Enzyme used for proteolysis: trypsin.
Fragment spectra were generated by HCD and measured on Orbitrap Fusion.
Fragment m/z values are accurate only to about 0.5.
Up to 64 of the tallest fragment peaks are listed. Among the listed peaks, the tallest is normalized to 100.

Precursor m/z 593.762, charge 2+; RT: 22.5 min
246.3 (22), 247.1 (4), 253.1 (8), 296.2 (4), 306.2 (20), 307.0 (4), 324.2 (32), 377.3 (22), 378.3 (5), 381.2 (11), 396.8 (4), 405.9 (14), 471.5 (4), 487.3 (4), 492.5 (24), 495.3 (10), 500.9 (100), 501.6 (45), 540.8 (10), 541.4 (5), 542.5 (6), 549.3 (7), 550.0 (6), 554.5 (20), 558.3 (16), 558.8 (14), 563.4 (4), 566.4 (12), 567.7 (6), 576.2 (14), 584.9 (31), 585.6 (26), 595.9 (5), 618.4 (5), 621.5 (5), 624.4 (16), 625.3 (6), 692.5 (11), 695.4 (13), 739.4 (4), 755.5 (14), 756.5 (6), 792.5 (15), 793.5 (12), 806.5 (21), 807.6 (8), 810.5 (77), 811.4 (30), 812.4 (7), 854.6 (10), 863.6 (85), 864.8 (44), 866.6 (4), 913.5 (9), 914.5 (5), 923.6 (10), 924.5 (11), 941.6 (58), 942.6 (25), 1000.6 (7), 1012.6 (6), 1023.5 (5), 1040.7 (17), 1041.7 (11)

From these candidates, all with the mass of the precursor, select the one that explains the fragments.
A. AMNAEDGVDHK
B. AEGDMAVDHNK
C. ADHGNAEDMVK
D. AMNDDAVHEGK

C
The matched b and y ions number 3 for A, 3 for B, 20 for C and 7 for D.

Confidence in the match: 99%
Annotated peaks: 500.9 y9++; 863.6 y8+; 810.5 b8+; 941.6 b9+; 324.2 b3+; 584.9 precursor-H2O++; 811.4 b8+ M+1; 942.6 b9+ M+1; 492.5 y4+; 377.3 y3+; 246.3 y2+; 806.5 y7+; 306.2 b3-H2O+; 1040.7 b10+; 558.3 y10++; 792.5 b8-H2O+; 405.9 b8++; 695.4 b7+; 566.4 b6+; 692.5 y6+; 1041.7 b10+ M+1; 381.2 b4+; 924.5 b9-NH3+; 495.3 b5+; 923.6 b9-H2O+; 913.5 a9+; 807.6 y7+ M+1; 1000.6 y9+; 549.3 b6-NH3+; 1012.6 a10+; 621.5 y5+; 378.3 y3+ M+1; 1023.5 b10-NH3+; 296.2 a3+